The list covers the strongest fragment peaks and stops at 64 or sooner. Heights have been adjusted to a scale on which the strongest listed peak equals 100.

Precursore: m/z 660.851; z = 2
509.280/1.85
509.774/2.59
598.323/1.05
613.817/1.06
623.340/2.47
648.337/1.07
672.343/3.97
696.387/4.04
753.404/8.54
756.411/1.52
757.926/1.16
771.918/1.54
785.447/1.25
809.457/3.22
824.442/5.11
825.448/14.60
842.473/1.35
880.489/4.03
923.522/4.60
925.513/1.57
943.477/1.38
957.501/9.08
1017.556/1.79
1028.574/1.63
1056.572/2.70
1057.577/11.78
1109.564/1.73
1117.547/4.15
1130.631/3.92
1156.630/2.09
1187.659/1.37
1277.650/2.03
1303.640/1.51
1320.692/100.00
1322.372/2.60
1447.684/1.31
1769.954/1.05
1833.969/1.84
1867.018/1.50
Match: (pyro)-QRLDSLLAHLGD [0.90]
Explained intensity: 59%; Protein: UPF0502 protein YceH (yceH, Q8X8M9); Residues: 204-215; Taxon: Escherichia coli; Residues whose order the peaks leave open: Q1-D4, S5-L7
What each peak is:
| m/z | ion |
|---|---|
| 509.280 | b9++ |
| 809.457 | b7 |
| 825.448 | y8 |
| 880.489 | b8 |
| 1017.556 | b9 |
| 1130.631 | b10 |
| 1187.659 | b11 |
| 1320.692 | parent |

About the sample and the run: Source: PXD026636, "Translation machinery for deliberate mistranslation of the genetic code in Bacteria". The material is from Escherichia coli. Sample conditions: material: affinity-purified GFP-mCherry reporter protein; extract: trypsin and chymotrypsin digest. The digest was prepared with trypsin. Acquisition was done on timsTOF Pro.